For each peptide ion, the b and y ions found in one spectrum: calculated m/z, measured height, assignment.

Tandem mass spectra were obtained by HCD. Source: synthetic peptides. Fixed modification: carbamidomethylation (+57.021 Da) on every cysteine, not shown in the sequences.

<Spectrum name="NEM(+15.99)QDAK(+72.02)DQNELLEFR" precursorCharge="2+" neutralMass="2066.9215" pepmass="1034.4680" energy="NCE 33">
<ions>
  <ion MZ="175.119" RelativeIntensity="999" label="y1"/>
  <ion MZ="244.093" RelativeIntensity="442" label="b2"/>
  <ion MZ="322.187" RelativeIntensity="788" label="y2"/>
  <ion MZ="391.128" RelativeIntensity="648" label="b3"/>
  <ion MZ="451.230" RelativeIntensity="460" label="y3"/>
  <ion MZ="564.314" RelativeIntensity="374" label="y4"/>
  <ion MZ="677.398" RelativeIntensity="355" label="y5"/>
  <ion MZ="806.441" RelativeIntensity="345" label="y6"/>
  <ion MZ="1048.542" RelativeIntensity="310" label="y8"/>
  <ion MZ="1163.569" RelativeIntensity="801" label="y9"/>
  <ion MZ="1363.685" RelativeIntensity="500" label="y10"/>
  <ion MZ="1434.722" RelativeIntensity="365" label="y11"/>
  <ion MZ="1549.749" RelativeIntensity="460" label="y12"/>
</ions>
</Spectrum>

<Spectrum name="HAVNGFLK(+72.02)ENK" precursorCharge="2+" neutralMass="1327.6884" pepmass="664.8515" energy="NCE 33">
<ions>
  <ion MZ="147.113" RelativeIntensity="213" label="y1"/>
  <ion MZ="209.103" RelativeIntensity="999" label="b2"/>
  <ion MZ="261.156" RelativeIntensity="267" label="y2"/>
  <ion MZ="308.172" RelativeIntensity="156" label="b3"/>
  <ion MZ="390.198" RelativeIntensity="124" label="y3"/>
  <ion MZ="422.215" RelativeIntensity="57" label="b4"/>
  <ion MZ="479.236" RelativeIntensity="49" label="b5"/>
  <ion MZ="590.314" RelativeIntensity="276" label="y4"/>
  <ion MZ="626.305" RelativeIntensity="144" label="b6"/>
  <ion MZ="703.398" RelativeIntensity="139" label="y5"/>
  <ion MZ="739.389" RelativeIntensity="255" label="b7"/>
  <ion MZ="850.467" RelativeIntensity="48" label="y6"/>
  <ion MZ="907.488" RelativeIntensity="149" label="y7"/>
  <ion MZ="939.505" RelativeIntensity="103" label="b8"/>
  <ion MZ="1021.531" RelativeIntensity="324" label="y8"/>
  <ion MZ="1068.547" RelativeIntensity="99" label="b9"/>
  <ion MZ="1120.600" RelativeIntensity="476" label="y9"/>
  <ion MZ="1191.637" RelativeIntensity="288" label="y10"/>
</ions>
</Spectrum>

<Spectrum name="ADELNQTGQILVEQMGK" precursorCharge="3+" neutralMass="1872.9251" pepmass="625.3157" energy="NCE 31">
<ions>
  <ion MZ="147.113" RelativeIntensity="291" label="y1"/>
  <ion MZ="187.071" RelativeIntensity="177" label="b2"/>
  <ion MZ="204.134" RelativeIntensity="140" label="y2"/>
  <ion MZ="296.642" RelativeIntensity="36" label="y5^2"/>
  <ion MZ="316.114" RelativeIntensity="217" label="b3"/>
  <ion MZ="335.175" RelativeIntensity="113" label="y3"/>
  <ion MZ="402.718" RelativeIntensity="30" label="y7^2"/>
  <ion MZ="429.198" RelativeIntensity="82" label="b4"/>
  <ion MZ="463.233" RelativeIntensity="150" label="y4"/>
  <ion MZ="543.241" RelativeIntensity="30" label="b5"/>
  <ion MZ="592.276" RelativeIntensity="265" label="y5"/>
  <ion MZ="671.299" RelativeIntensity="89" label="b6"/>
  <ion MZ="691.344" RelativeIntensity="561" label="y6"/>
  <ion MZ="772.347" RelativeIntensity="113" label="b7"/>
  <ion MZ="804.428" RelativeIntensity="999" label="y7"/>
  <ion MZ="829.369" RelativeIntensity="54" label="b8"/>
  <ion MZ="917.512" RelativeIntensity="87" label="y8"/>
  <ion MZ="957.427" RelativeIntensity="45" label="b9"/>
  <ion MZ="1070.511" RelativeIntensity="49" label="b10"/>
  <ion MZ="1102.593" RelativeIntensity="69" label="y10"/>
</ions>
</Spectrum>

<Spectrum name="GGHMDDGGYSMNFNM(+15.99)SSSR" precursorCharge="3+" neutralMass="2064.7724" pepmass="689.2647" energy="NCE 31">
<ions>
  <ion MZ="115.050" RelativeIntensity="39" label="b2"/>
  <ion MZ="175.119" RelativeIntensity="974" label="y1"/>
  <ion MZ="252.109" RelativeIntensity="933" label="b3"/>
  <ion MZ="262.151" RelativeIntensity="188" label="y2"/>
  <ion MZ="292.129" RelativeIntensity="21" label="y5^2"/>
  <ion MZ="307.105" RelativeIntensity="22" label="b6^2"/>
  <ion MZ="349.150" RelativeIntensity="215" label="y6^2"/>
  <ion MZ="349.183" RelativeIntensity="105" label="y3"/>
  <ion MZ="383.150" RelativeIntensity="165" label="b4"/>
  <ion MZ="422.685" RelativeIntensity="133" label="y7^2"/>
  <ion MZ="436.215" RelativeIntensity="585" label="y4"/>
  <ion MZ="479.706" RelativeIntensity="198" label="y8^2"/>
  <ion MZ="489.175" RelativeIntensity="154" label="b10^2"/>
  <ion MZ="498.177" RelativeIntensity="169" label="b5"/>
  <ion MZ="545.226" RelativeIntensity="183" label="y9^2"/>
  <ion MZ="554.695" RelativeIntensity="54" label="b11^2"/>
  <ion MZ="583.250" RelativeIntensity="477" label="y5"/>
  <ion MZ="613.203" RelativeIntensity="290" label="b6"/>
  <ion MZ="670.225" RelativeIntensity="97" label="b7"/>
  <ion MZ="685.250" RelativeIntensity="247" label="b13^2"/>
  <ion MZ="697.293" RelativeIntensity="969" label="y6"/>
  <ion MZ="727.246" RelativeIntensity="967" label="b8"/>
  <ion MZ="844.362" RelativeIntensity="432" label="y7"/>
  <ion MZ="890.310" RelativeIntensity="486" label="b9"/>
  <ion MZ="958.405" RelativeIntensity="999" label="y8"/>
  <ion MZ="977.342" RelativeIntensity="546" label="b10"/>
  <ion MZ="1089.445" RelativeIntensity="152" label="y9"/>
  <ion MZ="1108.382" RelativeIntensity="149" label="b11"/>
  <ion MZ="1176.477" RelativeIntensity="107" label="y10"/>
  <ion MZ="1222.425" RelativeIntensity="148" label="b12"/>
</ions>
</Spectrum>

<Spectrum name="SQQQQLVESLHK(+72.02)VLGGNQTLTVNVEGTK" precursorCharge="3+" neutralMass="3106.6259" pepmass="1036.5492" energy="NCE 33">
<ions>
  <ion MZ="147.113" RelativeIntensity="270" label="y1"/>
  <ion MZ="216.098" RelativeIntensity="853" label="b2"/>
  <ion MZ="248.160" RelativeIntensity="140" label="y2"/>
  <ion MZ="305.182" RelativeIntensity="424" label="y3"/>
  <ion MZ="344.156" RelativeIntensity="481" label="b3"/>
  <ion MZ="434.225" RelativeIntensity="506" label="y4"/>
  <ion MZ="472.215" RelativeIntensity="276" label="b4"/>
  <ion MZ="533.293" RelativeIntensity="225" label="y5"/>
  <ion MZ="600.274" RelativeIntensity="225" label="b5"/>
  <ion MZ="647.336" RelativeIntensity="999" label="y6"/>
  <ion MZ="746.404" RelativeIntensity="304" label="y7"/>
  <ion MZ="812.426" RelativeIntensity="157" label="b7"/>
  <ion MZ="815.444" RelativeIntensity="158" label="y16^2"/>
  <ion MZ="847.452" RelativeIntensity="870" label="y8"/>
  <ion MZ="960.536" RelativeIntensity="295" label="y9"/>
  <ion MZ="984.031" RelativeIntensity="232" label="y18^2"/>
  <ion MZ="1061.584" RelativeIntensity="563" label="y10"/>
  <ion MZ="1189.642" RelativeIntensity="313" label="y11"/>
  <ion MZ="1360.707" RelativeIntensity="277" label="y13"/>
  <ion MZ="1382.746" RelativeIntensity="224" label="y25^2"/>
  <ion MZ="1417.728" RelativeIntensity="536" label="y14"/>
  <ion MZ="1530.812" RelativeIntensity="436" label="y15"/>
  <ion MZ="1629.881" RelativeIntensity="307" label="y16"/>
  <ion MZ="1829.997" RelativeIntensity="236" label="y17"/>
</ions>
</Spectrum>

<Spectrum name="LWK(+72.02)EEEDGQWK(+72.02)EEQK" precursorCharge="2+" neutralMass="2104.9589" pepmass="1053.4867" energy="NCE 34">
<ions>
  <ion MZ="147.113" RelativeIntensity="370" label="y1"/>
  <ion MZ="275.171" RelativeIntensity="310" label="y2"/>
  <ion MZ="300.171" RelativeIntensity="638" label="b2"/>
  <ion MZ="404.214" RelativeIntensity="180" label="y3"/>
  <ion MZ="500.287" RelativeIntensity="725" label="b3"/>
  <ion MZ="533.257" RelativeIntensity="759" label="y4"/>
  <ion MZ="629.329" RelativeIntensity="118" label="b4"/>
  <ion MZ="733.373" RelativeIntensity="999" label="y5"/>
  <ion MZ="887.415" RelativeIntensity="105" label="b6"/>
  <ion MZ="919.452" RelativeIntensity="768" label="y6"/>
  <ion MZ="1104.532" RelativeIntensity="968" label="y8"/>
  <ion MZ="1219.559" RelativeIntensity="561" label="y9"/>
  <ion MZ="1348.602" RelativeIntensity="566" label="y10"/>
  <ion MZ="1477.644" RelativeIntensity="505" label="y11"/>
  <ion MZ="1606.687" RelativeIntensity="467" label="y12"/>
  <ion MZ="1806.803" RelativeIntensity="212" label="y13"/>
</ions>
</Spectrum>